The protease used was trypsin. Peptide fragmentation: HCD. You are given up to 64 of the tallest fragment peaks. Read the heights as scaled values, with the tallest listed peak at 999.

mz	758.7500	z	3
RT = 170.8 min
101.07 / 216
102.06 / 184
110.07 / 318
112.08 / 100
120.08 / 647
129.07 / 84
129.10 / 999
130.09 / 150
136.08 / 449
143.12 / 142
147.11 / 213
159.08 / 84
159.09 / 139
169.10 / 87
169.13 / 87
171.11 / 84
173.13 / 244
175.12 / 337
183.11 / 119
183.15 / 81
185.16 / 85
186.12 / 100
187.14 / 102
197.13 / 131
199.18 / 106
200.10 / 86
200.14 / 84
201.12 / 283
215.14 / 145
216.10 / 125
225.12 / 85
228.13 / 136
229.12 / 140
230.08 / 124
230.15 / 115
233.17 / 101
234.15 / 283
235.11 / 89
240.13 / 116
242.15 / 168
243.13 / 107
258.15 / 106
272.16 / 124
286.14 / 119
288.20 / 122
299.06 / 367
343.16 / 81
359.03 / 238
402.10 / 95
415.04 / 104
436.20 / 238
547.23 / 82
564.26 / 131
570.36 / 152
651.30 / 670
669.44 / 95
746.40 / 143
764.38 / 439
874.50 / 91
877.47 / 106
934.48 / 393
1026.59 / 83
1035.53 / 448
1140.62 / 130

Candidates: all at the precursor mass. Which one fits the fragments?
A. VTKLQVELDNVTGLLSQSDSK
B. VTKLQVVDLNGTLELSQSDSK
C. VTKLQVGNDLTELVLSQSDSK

Choose A, VTKLQVELDNVTGLLSQSDSK.

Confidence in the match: probable
Explained peaks: 101.07 (imm. Q); 102.06 (imm. E); 129.10 (y1-H2O+); 130.09 (y1-NH3+); 147.11 (y1+); 173.13 (a2+); 183.11 (b2-H2O+); 201.12 (b2+); 234.15 (y2+); 240.13 (int(VTG-H2O)); 258.15 (int(VTG)); 272.16 (int(TGL)); 343.16 (int(LDN)); 436.20 (y4+); 547.23 (y5-NH3+); 564.26 (y5+); 570.36 (b5+); 651.30 (y6+); 764.38 (y7+); 877.47 (y8+); 934.48 (y9+); 1026.59 (b9+); 1035.53 (y10+); 1140.62 (b10+)